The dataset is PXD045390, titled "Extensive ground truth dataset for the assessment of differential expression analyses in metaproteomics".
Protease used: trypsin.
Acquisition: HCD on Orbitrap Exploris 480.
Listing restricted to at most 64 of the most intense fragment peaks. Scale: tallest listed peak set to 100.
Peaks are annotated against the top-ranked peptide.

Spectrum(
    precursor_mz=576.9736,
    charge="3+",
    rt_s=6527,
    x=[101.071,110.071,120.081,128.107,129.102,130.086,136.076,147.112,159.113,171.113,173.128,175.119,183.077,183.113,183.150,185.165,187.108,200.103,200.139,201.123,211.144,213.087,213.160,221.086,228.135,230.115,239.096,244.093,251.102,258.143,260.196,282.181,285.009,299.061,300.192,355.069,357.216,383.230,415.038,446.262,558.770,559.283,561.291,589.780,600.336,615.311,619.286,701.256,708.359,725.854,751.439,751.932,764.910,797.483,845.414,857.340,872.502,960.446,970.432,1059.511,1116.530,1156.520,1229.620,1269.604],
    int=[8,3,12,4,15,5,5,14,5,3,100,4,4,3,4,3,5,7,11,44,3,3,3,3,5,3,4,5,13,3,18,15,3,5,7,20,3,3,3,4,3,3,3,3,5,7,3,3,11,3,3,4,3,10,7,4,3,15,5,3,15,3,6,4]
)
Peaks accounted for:
147.112 y1
260.196 y2
446.262 y4
561.291 y5
708.359 y6
845.414 y7
960.446 y8
1059.511 y9
1116.530 y10
558.770 y10^2
1229.620 y11
615.311 y11^2
764.910 y14^2
201.123 b2
129.102 y1-H2O
130.086 y1-NH3
357.216 y3-H2O
183.113 b2-H2O
383.230 b4-H2O
173.128 a2
159.113 int(SV-CO)
171.113 int(LG)
185.165 int(VL-CO)
187.108 int(SV)
213.160 int(VL)
282.181 int(VLS-H2O)
300.192 int(VLS)
110.071 Imm-H
120.081 Imm-F
Candidates, best first:
  TVLSVLGVN(+0.98)HFDADLK, 99%
Mods: deamidation on N9 | Elemental formula: C78H125N19O25 | Precursor mass error: -6.0 ppm | Stretches of unproven order: T1-V2, L3-V5, A13-D14